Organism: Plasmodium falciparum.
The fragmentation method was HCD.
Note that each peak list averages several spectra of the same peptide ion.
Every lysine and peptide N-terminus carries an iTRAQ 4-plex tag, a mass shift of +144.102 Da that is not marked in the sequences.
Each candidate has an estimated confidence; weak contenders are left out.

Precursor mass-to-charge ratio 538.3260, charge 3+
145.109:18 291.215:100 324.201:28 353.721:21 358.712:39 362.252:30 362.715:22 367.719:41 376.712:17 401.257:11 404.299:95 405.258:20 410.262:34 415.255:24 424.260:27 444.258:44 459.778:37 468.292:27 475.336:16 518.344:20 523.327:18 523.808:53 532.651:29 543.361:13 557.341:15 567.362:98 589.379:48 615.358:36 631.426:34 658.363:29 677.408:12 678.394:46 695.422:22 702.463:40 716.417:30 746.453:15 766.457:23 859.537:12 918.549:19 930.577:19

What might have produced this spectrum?
KTESLAQYLK
P(correct): 0.99

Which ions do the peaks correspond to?
291.215 y1+, 567.362 y3+, 404.299 y2+, 523.808 b7++, 678.394 y4-NH3+, 367.719 b4++, 358.712 b4-H2O++, 459.778 b6++, 716.417 b4-H2O+, 532.651 precursor-NH3+++, 324.201 b3++, 424.260 b5++, 415.255 b5-H2O++, 766.457 y5+, 695.422 y4+, 918.549 b6+, 145.109 cleaved tag, 677.408 y4-H2O+

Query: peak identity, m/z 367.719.
For m/z 367.719, the assignment is b4++: the first 4 residues (KTES), charge 2+.

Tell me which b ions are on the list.
b3, b4, b5, b6 and b7.

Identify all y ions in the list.
y1, y2, y3, y4 and y5.